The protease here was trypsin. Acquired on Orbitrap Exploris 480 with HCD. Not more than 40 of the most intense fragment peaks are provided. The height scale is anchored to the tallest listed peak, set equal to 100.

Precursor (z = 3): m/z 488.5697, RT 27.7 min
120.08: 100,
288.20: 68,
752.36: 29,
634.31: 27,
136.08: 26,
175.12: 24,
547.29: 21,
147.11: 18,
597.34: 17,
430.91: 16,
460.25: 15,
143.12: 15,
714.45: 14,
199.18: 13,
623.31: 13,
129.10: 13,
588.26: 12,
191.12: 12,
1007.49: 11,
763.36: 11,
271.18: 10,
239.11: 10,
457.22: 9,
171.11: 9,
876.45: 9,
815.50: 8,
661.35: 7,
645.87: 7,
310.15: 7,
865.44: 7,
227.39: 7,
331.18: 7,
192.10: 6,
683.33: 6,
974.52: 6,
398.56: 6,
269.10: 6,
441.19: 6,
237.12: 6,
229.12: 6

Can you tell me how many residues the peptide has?
Length: 13 residues.

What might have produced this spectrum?
FATHMLESSGDLR
Estimated confidence: 99%
Alternative assignments: none in contention

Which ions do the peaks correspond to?
120.08 immonium F, 175.12 y1, 191.12 a2, 229.12 int. DL, 239.11 int. TH, 269.10 int. HM, 271.18 y2-NH3, 288.20 y2, 310.15 int. ATH, 441.19 int. ATHM, 457.22 b4, 460.25 y4, 547.29 y5, 588.26 b5, 634.31 y6, 683.33 b6-H2O, 763.36 y7, 876.45 y8, 1007.49 y9

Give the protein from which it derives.
Tyrosine recombinase XerC (xerC, Q8X4T6, Escherichia coli), residues 246 to 258.

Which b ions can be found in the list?
b4 and b5.

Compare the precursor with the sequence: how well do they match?
Error in ppm: -0.1 (calculated m/z 488.5698).